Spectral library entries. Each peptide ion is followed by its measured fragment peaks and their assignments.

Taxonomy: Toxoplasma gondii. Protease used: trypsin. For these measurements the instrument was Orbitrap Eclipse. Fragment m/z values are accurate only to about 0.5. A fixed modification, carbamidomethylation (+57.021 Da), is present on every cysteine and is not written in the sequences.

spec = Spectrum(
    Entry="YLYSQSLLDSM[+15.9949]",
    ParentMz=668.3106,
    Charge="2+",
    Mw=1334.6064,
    mass=[101.1, 120.1, 129.1, 136.1, 166.1, 171.0, 175.2, 183.1, 189.2, 201.1, 216.1, 217.2, 235.1, 245.1, 249.2, 250.1, 253.1, 277.1, 286.2, 316.3, 332.1, 346.2, 350.1, 361.2, 368.2, 379.3, 399.3, 416.2, 425.3, 429.2, 440.2, 447.2, 448.3, 459.2, 463.3, 466.3, 475.2, 477.4, 481.3, 508.7, 510.5, 514.3, 527.4, 529.4, 546.6, 560.5, 561.3, 576.4, 579.4, 588.4, 594.4, 595.4, 604.5, 622.3, 627.5, 640.6, 650.5, 674.4, 681.4, 692.4, 703.6, 725.4, 742.5, 807.5],
    rel_int=[11, 16, 11, 91, 95, 11, 11, 11, 15, 11, 14, 11, 16, 15, 78, 15, 100, 62, 12, 10, 13, 12, 36, 15, 31, 13, 12, 12, 12, 12, 13, 10, 17, 21, 37, 11, 10, 13, 32, 11, 11, 10, 15, 12, 13, 11, 16, 14, 15, 12, 12, 10, 12, 11, 12, 12, 21, 12, 11, 12, 11, 10, 12, 13],
    label=["", "", "", "", "y1", "", "", "", "", "", "", "", "y2-H2O", "", "a2", "", "y2", "b2", "", "", "", "", "y3-H2O", "", "y3", "", "", "", "", "", "b3", "", "", "", "", "", "", "", "y4", "", "", "", "b4", "", "", "", "", "", "", "", "y5", "", "", "", "", "", "", "", "y6", "", "", "b6-NH3", "", ""]
)
Probability correct: 0.99

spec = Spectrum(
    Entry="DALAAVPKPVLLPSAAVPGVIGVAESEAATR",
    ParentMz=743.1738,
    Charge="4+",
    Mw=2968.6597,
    mass=[159.1, 187.1, 199.1, 227.2, 254.2, 256.1, 300.2, 327.3, 371.2, 413.3, 418.3, 425.3, 426.3, 442.3, 444.3, 484.3, 502.3, 517.8, 535.4, 537.6, 541.4, 547.4, 578.4, 579.4, 604.0, 634.4, 635.5, 643.4, 644.4, 648.6, 649.6, 650.5, 678.9, 679.6, 680.5, 694.3, 702.5, 713.7, 715.5, 725.5, 726.3, 727.6, 763.5, 764.6, 773.6, 776.2, 777.1, 825.7, 834.5, 835.5, 849.6, 901.6, 933.7, 990.6, 991.6, 1003.7, 1074.8, 1075.8, 1076.8, 1188.9, 1190.0, 1260.9, 1356.9, 1357.9],
    rel_int=[16, 7, 7, 6, 6, 9, 7, 19, 8, 9, 6, 6, 10, 12, 5, 9, 19, 22, 10, 6, 6, 6, 7, 5, 6, 16, 7, 5, 10, 18, 10, 6, 8, 13, 6, 5, 6, 8, 7, 5, 6, 11, 16, 16, 5, 100, 23, 10, 18, 9, 6, 8, 6, 15, 10, 43, 13, 10, 7, 13, 8, 14, 14, 11],
    label=["a2", "b2", "", "", "", "", "b3", "", "b4", "", "y4", "", "", "b5", "", "", "", "", "", "", "b6", "y5", "", "", "", "y6", "y6 iso1", "", "", "", "", "", "", "", "", "", "", "b15-H2O^2", "", "", "", "", "y7", "", "", "", "", "", "y8", "y8 iso1", "", "", "y9", "y10", "y10 iso1", "", "", "", "", "b12", "b12 iso1", "", "y14", "y14 iso1"]
)
Probability correct: 0.99

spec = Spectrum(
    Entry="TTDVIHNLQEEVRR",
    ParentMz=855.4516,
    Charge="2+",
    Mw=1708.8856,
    mass=[110.1, 175.1, 185.1, 300.2, 318.1, 389.3, 417.3, 418.2, 430.3, 559.4, 582.5, 591.0, 591.9, 639.4, 647.6, 667.4, 668.4, 688.5, 697.2, 698.0, 746.1, 747.0, 754.8, 755.4, 777.4, 778.2, 781.5, 782.5, 796.5, 798.5, 799.5, 801.7, 813.9, 816.6, 817.5, 819.5, 824.3, 825.3, 826.2, 829.8, 833.7, 834.6, 835.6, 837.6, 838.7, 839.6, 847.2, 848.0, 858.0, 894.3, 929.6, 983.7, 1006.7, 1024.6, 1026.6, 1027.7, 1043.7, 1138.8, 1163.7, 1164.7, 1180.8, 1535.9, 1536.9, 1555.0],
    rel_int=[12, 34, 5, 6, 15, 6, 16, 5, 6, 6, 14, 23, 5, 11, 16, 9, 5, 10, 84, 17, 7, 5, 11, 7, 9, 7, 7, 6, 7, 5, 6, 5, 5, 6, 6, 6, 11, 12, 12, 6, 36, 17, 5, 16, 19, 8, 100, 29, 12, 7, 7, 5, 5, 7, 10, 8, 6, 5, 10, 8, 7, 9, 6, 4],
    label=["imm. H", "a2 or y1", "b2-H2O", "b3-H2O", "b3", "a4", "b4", "b4 iso1", "y3", "y4", "", "y9^2", "", "a6", "y10^2", "b6", "b6 iso1", "y5", "y11^2", "", "", "", "y12^2", "", "", "", "b7", "", "", "y6-H2O", "y6-NH3", "", "", "y6", "", "", "", "", "", "", "", "", "", "", "", "", "", "", "", "", "y7", "", "", "", "y8-NH3", "", "y8", "", "y9-NH3", "y9-NH3 iso1", "y9", "b13", "b13 iso1", ""]
)
Probability correct: 0.99

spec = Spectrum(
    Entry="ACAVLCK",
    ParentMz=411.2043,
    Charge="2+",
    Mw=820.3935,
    mass=[70.0, 72.1, 73.1, 84.0, 86.1, 89.1, 101.1, 110.1, 115.1, 120.1, 128.1, 129.2, 130.2, 131.1, 133.0, 136.0, 141.0, 143.1, 145.0, 147.1, 171.1, 173.2, 174.1, 175.2, 183.2, 185.2, 201.1, 204.1, 212.1, 213.1, 215.1, 232.1, 254.1, 257.2, 274.1, 284.3, 288.2, 289.2, 290.1, 303.1, 307.2, 308.2, 331.2, 366.8, 375.9, 420.3, 421.2, 449.3, 450.3, 519.4, 520.3, 523.3, 532.3, 533.3, 548.3, 549.4, 590.4, 591.4, 619.4, 620.4, 621.4, 622.4, 721.5, 750.4],
    rel_int=[16, 54, 11, 34, 46, 85, 10, 14, 43, 21, 18, 33, 21, 14, 27, 11, 14, 16, 12, 27, 23, 36, 14, 32, 17, 10, 15, 47, 23, 12, 37, 52, 11, 10, 21, 10, 37, 46, 17, 34, 100, 22, 24, 17, 18, 76, 19, 15, 15, 35, 16, 15, 10, 29, 18, 17, 84, 35, 23, 53, 17, 11, 29, 15],
    label=["", "imm. V", "", "", "imm. L/I", "", "", "", "", "", "", "y1-H2O", "", "", "", "", "", "", "", "y1", "", "", "", "", "", "", "", "a2", "", "", "", "b2", "", "", "", "", "", "y2-H2O", "", "b3", "y2", "", "", "", "y6^2", "y3", "y3 iso1", "", "", "y4", "y4 iso1", "", "", "", "", "", "y5", "y5 iso1", "", "", "", "", "", "y6"]
)
Probability correct: 0.99